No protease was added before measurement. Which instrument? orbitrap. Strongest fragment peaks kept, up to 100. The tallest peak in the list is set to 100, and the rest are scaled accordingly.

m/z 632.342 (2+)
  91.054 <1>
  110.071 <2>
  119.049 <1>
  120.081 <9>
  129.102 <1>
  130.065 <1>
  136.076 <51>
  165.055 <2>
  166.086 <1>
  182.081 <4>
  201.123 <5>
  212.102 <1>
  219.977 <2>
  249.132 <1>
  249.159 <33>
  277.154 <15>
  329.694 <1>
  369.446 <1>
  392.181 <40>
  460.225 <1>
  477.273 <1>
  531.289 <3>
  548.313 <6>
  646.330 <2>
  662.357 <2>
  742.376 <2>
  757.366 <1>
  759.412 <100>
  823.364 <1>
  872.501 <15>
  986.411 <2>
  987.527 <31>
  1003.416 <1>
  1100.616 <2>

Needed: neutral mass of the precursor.
1262.669 Da = 2 × (m/z − 1.00728).

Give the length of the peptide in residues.
10 amino acid residues.

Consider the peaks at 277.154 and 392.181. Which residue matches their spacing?
The peaks are 115.027 apart, matching aspartate (D) with residue mass 115.027.

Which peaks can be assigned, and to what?
548.31 = y4 | 662.36 = y5 +N | 759.41 = y6 +P | 872.50 = y7 +I | 987.53 = y8 +D | 1100.62 = y9 +L | 277.15 = b2 +YL | 392.18 = b3 +D | 531.29 = y4-17 | 742.38 = y6-17 | 249.16 = a2 | 212.10 = int(PN) | 136.08 = Imm-Y

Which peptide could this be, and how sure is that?
  YLDIPNPRYL (prob. 99%)

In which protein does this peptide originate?
Citron Rho-interacting kinase (CIT, O14578), residues 1865 to 1874.

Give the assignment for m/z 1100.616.
m/z 1100.616, ion y9, the last 9 residues (LDIPNPRYL), charge 1+.